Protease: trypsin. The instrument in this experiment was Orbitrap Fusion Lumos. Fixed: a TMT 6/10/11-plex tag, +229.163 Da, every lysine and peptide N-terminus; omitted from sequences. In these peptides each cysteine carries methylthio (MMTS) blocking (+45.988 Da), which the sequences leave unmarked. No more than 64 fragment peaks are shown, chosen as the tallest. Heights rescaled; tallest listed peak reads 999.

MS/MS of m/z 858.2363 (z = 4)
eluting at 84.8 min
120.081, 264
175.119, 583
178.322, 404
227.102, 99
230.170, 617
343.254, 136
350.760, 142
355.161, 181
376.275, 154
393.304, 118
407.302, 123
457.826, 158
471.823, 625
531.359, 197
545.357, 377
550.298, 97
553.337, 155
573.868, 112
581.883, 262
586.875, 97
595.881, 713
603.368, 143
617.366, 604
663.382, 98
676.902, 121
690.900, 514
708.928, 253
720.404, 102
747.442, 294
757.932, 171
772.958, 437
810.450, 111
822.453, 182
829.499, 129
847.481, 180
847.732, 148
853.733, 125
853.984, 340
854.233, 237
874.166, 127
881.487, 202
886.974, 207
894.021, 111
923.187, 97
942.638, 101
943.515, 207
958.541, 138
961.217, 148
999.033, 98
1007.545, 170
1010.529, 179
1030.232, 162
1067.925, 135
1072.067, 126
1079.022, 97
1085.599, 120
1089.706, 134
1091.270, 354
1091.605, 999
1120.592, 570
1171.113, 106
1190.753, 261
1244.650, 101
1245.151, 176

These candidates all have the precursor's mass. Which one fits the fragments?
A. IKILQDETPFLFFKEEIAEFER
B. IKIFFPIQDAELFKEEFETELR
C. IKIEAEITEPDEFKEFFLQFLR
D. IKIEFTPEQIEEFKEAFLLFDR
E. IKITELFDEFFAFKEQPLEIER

D: IKIEFTPEQIEEFKEAFLLFDR. Compare the matched b and y ions: 4 for A, 4 for B, 8 for C, 31 for D and 5 for E.

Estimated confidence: 99%
Matched peaks: immonium F (120.081) | y1 (175.119) | internal-PE (227.102) | cleaved tag (230.170) | b1 (343.254) | b2(2+) (350.760) | internal-PEQ (355.161) | b3(2+) (407.302) | b4(2+) (471.823) | b5(2+) (545.357) | y4 (550.298) | b6-H2O(2+) (586.875) | b6(2+) (595.881) | y5 (663.382) | b8(2+) (708.928) | y10(2+) (757.932) | b9(2+) (772.958) | y6 (810.450) | y11(2+) (822.453) | b10(2+) (829.499) | prec-H2O(4+) (853.733) | prec-NH3(4+) (853.984) | prec-NH3(4+) isotope (854.233) | b16(3+) (874.166) | y7 (881.487) | y12(2+) (886.974) | b11(2+) (894.021) | b17(3+) (923.187) | b4 (942.638) | y13(2+) (943.515) | b12(2+) (958.541) | y14-NH3(2+) (999.033) | y14(2+) (1007.545) | y8 (1010.529) | y15(2+) (1072.067) | b5 (1089.706) | y16(2+) (1120.592) | y17(2+) (1171.113) | b6 (1190.753) | y18(2+) (1244.650) | y18(2+) isotope (1245.151)